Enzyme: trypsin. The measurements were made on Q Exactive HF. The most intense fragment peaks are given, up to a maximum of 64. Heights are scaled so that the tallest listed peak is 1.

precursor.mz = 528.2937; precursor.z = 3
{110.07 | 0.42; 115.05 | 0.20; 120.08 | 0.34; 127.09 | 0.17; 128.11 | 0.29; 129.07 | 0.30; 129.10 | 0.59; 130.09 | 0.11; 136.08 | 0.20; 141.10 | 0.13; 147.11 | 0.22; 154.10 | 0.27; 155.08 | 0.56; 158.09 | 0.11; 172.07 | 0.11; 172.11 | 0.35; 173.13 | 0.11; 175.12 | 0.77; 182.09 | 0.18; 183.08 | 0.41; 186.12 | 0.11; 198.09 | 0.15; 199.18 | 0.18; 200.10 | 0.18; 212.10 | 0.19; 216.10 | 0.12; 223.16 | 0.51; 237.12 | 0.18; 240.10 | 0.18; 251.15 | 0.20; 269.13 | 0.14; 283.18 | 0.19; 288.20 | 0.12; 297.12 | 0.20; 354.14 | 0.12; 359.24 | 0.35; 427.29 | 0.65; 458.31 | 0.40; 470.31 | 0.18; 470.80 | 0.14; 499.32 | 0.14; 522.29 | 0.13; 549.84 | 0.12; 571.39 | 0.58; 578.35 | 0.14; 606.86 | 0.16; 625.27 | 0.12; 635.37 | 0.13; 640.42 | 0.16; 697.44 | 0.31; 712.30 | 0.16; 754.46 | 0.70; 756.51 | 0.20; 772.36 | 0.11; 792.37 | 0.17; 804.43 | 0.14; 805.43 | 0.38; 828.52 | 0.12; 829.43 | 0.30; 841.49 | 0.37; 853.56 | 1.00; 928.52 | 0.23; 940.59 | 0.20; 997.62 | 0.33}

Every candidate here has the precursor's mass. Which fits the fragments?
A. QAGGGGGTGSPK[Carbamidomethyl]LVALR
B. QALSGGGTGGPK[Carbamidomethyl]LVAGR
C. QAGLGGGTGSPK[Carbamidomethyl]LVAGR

QAGGGGGTGSPK[Carbamidomethyl]LVALR, listed as A. Matched b and y ions stand at 17 for A, 2 for B and 2 for C.

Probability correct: 90%
What each peak is: int. GG = 115.05 | int. AG = 129.07 | y1-NH3 = 158.09 | int. GGG = 172.07 | a2 = 172.11 | y1 = 175.12 | b2-H2O = 182.09 | b2-NH3 = 183.08 | int. GGT-H2O = 198.09 | b2 = 200.10 | int. GGT = 216.10 | b3-NH3 = 240.10 | int. PK[Carbamidomethyl] = 283.18 | y2 = 288.20 | b4-NH3 = 297.12 | b5-NH3 = 354.14 | y3 = 359.24 | y7 2+ = 427.29 | y4 = 458.31 | y8 2+ = 470.80 | y9 2+ = 499.32 | precursor-H2O 3+ = 522.29 | y10 2+ = 549.84 | y5 = 571.39 | y11 2+ = 578.35 | y12 2+ = 606.86 | b9-H2O = 625.27 | y13 2+ = 635.37 | b10-H2O = 712.30 | y6 = 756.51 | y7 = 853.56 | y8 = 940.59 | y9 = 997.62